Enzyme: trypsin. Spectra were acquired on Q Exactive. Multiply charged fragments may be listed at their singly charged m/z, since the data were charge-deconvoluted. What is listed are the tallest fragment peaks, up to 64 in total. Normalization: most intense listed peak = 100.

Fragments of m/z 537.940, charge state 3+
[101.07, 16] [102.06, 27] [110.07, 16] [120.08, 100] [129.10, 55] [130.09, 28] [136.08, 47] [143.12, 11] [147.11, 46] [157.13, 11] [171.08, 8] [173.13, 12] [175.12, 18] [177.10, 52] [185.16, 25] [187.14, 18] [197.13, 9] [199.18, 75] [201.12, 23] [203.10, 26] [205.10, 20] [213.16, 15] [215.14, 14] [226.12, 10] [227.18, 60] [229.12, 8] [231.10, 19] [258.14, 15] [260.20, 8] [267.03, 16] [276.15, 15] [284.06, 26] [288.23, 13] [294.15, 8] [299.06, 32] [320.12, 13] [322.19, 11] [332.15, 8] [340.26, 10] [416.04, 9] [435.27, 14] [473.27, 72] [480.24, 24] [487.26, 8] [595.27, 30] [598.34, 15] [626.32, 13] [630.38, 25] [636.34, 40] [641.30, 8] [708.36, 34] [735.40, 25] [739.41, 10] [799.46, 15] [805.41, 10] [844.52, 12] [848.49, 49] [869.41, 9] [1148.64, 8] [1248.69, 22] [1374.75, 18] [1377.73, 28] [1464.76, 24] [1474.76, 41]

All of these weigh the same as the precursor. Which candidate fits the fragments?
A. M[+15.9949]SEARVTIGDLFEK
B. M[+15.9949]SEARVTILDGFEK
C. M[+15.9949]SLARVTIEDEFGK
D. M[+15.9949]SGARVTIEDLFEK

B - M[+15.9949]SEARVTILDGFEK. Matched b and y ions per candidate: 6 for A, 8 for B, 5 for C and 4 for D.

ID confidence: secure
Identified fragments: immonium E = 102.06; immonium F = 120.08; y1-H2O = 129.10; y1-NH3 = 130.09; y1 = 147.11; b2-CH4SO = 171.08; y2-H2O = 258.14; y2 = 276.15; int DGF = 320.12; y4 = 480.24; y5 = 595.27; b6-CH4SO = 626.32; y6 = 708.36; y11 = 1248.69; y12 = 1377.73; y13 = 1464.76